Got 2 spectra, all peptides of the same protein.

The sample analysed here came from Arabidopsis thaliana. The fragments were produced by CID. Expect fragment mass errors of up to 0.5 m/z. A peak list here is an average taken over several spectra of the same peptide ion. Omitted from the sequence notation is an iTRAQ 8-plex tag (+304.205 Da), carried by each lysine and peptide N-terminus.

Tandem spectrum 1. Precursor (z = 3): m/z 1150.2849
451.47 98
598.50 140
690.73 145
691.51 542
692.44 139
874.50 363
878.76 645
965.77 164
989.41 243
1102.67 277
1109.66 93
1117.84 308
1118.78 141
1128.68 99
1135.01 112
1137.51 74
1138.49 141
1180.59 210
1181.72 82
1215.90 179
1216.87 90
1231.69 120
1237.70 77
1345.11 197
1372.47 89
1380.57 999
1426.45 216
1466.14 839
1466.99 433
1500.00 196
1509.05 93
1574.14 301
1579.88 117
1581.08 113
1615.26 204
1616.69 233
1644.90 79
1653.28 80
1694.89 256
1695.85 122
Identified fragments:
451.47: y1
598.50: y2
691.51: b4
692.44: b4 iso1
874.50: y4
878.76: b11(2+)
989.41: y5
1102.67: y6
1117.84: b15(2+)
1135.01: y16(2+)
1180.59: b6
1181.72: b6 iso1
1215.90: y7
1216.87: y7 iso1
1345.11: b19(2+)
1426.45: b20(2+)
1466.14: y20(2+)
1500.00: b21(2+)
1579.88: y10
1581.08: y10 iso1
Call: VDGDGKPYVTDNSNYIIDLYFK
Confidence in the match: 0.99
Other contenders: none

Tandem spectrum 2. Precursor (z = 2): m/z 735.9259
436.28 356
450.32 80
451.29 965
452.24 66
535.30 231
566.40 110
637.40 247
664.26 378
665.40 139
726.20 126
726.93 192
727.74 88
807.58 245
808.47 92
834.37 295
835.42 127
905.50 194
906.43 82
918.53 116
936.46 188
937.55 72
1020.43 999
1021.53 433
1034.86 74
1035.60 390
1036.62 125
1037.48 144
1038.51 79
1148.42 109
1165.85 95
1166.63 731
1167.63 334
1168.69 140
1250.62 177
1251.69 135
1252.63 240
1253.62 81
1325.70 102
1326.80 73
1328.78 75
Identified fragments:
436.28: b1
451.29: y1
452.24: y1 iso1
535.30: b2
566.40: y2
637.40: y3
664.26: b3
665.40: b3 iso1
726.93: p-18(2+)
807.58: y5
808.47: y5 iso1
834.37: b5
835.42: b5 iso1
905.50: b6
906.43: b6 iso1
918.53: y6-18
936.46: y6
937.55: y6 iso1
1020.43: b7
1021.53: b7 iso1
1035.60: y7
1036.62: y7 iso1
Call: MVEAVADK
Confidence in the match: 0.99
Other contenders: none

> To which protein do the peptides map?
Probable ribose-5-phosphate isomerase 3, chloroplastic (RPI3, Q9S726).

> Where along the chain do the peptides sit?
MVEAVADK (151-158), VDGDGKPYVTDNSNYIIDLYFK (210-231).

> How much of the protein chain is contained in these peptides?
The protein has 276 residues and they cover 30 of them (11%).